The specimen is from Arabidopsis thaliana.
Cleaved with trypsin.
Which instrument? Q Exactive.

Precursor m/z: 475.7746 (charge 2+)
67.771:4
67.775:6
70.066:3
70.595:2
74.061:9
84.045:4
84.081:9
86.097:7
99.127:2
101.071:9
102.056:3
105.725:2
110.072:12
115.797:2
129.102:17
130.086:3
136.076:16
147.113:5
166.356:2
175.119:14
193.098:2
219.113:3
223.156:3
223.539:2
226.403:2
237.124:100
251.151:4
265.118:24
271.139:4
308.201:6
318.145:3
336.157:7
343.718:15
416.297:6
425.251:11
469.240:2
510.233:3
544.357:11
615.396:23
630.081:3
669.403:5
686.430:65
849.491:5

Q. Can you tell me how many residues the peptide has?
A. 8 residues long.

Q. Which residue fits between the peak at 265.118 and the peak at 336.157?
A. Difference 71.039, in line with alanine (A) (residue mass 71.037).

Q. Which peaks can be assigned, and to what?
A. {"y1": 175.119, "y3": 416.297, "y4": 544.357, "y5": 615.396, "y5^2+": 308.201, "y6": 686.430, "y6^2+": 343.718, "y7": 849.491, "y7^2+": 425.251, "b2": 265.118, "b3": 336.157, "y6-17": 669.403, "b3-18": 318.145, "a1": 74.061, "a2": 237.124, "internal-AAQ": 271.139, "imm Q-17": 84.045, "imm K-17": 84.081, "imm L/I": 86.097, "imm Q": 101.071, "imm Y": 136.076}

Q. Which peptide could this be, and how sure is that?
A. TYAAQIKR
Certainty: secure
Alternative assignments: none

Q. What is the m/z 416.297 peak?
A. m/z 416.297 represents y3, namely the last 3 residues (IKR), charge 1+.

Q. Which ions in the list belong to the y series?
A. y1, y3, y4, y5, y6 and y7.

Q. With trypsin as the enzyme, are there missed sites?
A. 1 missed: after K7.

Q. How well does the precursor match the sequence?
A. Against the calculated m/z of 475.7745, the error is +0.1 ppm.